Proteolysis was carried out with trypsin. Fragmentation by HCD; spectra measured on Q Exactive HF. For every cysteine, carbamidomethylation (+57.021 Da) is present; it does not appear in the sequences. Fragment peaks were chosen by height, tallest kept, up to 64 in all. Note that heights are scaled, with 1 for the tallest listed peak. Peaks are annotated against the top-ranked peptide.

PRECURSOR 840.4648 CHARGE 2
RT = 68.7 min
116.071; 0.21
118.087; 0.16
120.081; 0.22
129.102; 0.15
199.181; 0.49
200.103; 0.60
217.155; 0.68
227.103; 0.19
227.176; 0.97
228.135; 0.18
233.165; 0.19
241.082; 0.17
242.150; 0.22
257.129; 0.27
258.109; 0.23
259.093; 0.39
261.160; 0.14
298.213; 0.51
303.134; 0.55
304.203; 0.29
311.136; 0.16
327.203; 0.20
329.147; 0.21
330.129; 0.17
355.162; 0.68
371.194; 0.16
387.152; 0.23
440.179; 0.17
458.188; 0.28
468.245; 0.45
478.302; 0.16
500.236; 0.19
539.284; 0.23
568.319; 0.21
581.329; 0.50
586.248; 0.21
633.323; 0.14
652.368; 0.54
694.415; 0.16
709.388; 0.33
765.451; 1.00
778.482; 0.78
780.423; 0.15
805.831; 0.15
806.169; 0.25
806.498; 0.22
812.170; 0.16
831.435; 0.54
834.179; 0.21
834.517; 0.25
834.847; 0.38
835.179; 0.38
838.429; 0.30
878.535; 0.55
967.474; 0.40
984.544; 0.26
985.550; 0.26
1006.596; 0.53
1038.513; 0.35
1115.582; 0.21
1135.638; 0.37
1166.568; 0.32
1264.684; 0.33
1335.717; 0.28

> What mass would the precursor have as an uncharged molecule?
1678.915 Da = 2 × (m/z − 1.00728).

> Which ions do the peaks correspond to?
{"118.09": "y1", "217.16": "y2", "227.18": "b2", "298.21": "b3", "652.37": "b6", "765.45": "b7", "878.54": "b8", "1006.60": "b9", "1135.64": "b10", "1264.68": "b11", "1335.72": "b12", "327.20": "y3-H2O", "199.18": "a2", "311.14": "internal EAQ-H2O", "329.15": "internal EAQ", "330.13": "internal EEA", "355.16": "internal PEQ", "371.19": "internal EQI", "387.15": "internal QEE", "458.19": "internal QEEA", "468.25": "internal PEQI", "500.24": "internal LQEE", "581.33": "internal PEQIL", "709.39": "internal PEQILQ"}

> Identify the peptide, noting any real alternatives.
LLAPEQILQEEAQVV - confident

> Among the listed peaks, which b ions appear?
b2, b3, b6, b7, b8, b9, b10, b11 and b12.

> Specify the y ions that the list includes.
y1 and y2.

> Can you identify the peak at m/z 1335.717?
The signal at m/z 1335.717 corresponds to b12, namely the first 12 residues (LLAPEQILQEEA), charge 1+.